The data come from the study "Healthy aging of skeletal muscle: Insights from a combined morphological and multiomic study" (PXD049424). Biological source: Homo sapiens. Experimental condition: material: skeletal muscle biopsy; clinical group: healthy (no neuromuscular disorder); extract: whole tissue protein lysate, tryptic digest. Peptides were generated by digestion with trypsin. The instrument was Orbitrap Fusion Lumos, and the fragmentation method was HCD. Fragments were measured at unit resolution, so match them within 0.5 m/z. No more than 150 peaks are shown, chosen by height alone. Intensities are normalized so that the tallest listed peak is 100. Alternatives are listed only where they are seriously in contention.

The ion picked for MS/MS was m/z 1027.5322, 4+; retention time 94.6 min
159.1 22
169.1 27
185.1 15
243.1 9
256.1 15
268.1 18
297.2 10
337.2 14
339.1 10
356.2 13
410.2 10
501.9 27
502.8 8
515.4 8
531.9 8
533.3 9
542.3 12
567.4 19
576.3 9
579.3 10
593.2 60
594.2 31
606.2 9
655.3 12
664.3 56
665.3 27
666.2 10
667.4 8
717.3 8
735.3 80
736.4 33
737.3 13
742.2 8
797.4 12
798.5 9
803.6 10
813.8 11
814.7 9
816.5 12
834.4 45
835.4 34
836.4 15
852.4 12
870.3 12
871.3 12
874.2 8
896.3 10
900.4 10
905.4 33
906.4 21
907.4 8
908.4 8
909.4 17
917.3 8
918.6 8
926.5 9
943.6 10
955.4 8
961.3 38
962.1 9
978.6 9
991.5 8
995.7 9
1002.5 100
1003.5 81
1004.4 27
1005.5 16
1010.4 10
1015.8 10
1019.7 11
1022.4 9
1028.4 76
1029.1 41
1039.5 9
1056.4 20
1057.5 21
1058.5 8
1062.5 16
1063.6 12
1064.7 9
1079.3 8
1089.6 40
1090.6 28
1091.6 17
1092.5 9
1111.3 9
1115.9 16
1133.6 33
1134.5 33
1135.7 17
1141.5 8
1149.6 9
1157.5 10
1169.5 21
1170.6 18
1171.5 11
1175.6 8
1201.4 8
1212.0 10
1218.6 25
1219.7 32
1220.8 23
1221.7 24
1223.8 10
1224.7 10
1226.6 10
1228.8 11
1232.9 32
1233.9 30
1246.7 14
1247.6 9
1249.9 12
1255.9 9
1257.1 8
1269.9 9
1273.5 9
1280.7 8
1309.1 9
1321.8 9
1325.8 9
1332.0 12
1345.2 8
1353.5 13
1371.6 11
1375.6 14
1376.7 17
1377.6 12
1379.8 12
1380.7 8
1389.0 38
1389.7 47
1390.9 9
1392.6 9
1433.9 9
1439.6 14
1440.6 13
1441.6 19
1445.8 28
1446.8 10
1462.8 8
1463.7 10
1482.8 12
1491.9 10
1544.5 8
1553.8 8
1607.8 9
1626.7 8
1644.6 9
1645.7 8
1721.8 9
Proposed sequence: LPEEWSQWLGGSSWPGYVR(me)PLPPAAIESPAVAAPAYSR [0.75]; alternatively other [0.25]
Measured neutral mass: 4106.100 Da
Matched peaks: 159.1 [imm W], 501.9 [y10^2], 576.3 [y5-17], 593.2 [y5], 594.2 [y5+i], 655.3 [b5], 664.3 [y6], 665.3 [y6+i], 717.3 [y7-18], 735.3 [y7], 736.4 [y7+i], 742.2 [b6], 834.4 [y8], 870.3 [b7], 905.4 [y9], 906.4 [y9+i], 961.3 [y28^3], 1002.5 [y10], 1003.5 [y10+i], 1056.4 [b8], 1089.6 [y11], 1090.6 [y11+i], 1141.5 [a9], 1169.5 [b9], 1170.6 [b9+i], 1201.4 [y12-17], 1218.6 [y12], 1226.6 [b10], 1232.9 [y24^2], 1325.8 [y25^2], 1353.5 [b12-17 or b24^2], 1389.0 [b25^2], 1439.6 [b13-18], 1626.7 [b14-17]